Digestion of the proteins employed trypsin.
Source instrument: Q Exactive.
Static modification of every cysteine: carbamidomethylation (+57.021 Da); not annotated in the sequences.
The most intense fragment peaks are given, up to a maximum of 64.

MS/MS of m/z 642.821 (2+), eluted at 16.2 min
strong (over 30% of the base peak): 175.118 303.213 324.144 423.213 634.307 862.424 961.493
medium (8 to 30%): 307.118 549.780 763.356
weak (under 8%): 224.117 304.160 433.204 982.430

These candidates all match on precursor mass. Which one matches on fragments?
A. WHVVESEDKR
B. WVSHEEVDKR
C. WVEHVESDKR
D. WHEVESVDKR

Chosen: A (WHVVESEDKR).

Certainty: 0.99
Marked peaks:
y1 175.118
y2 303.213
b2 324.144
b3 423.213
y9++ 549.780
y6 763.356
y7 862.424
y8 961.493
b8 982.430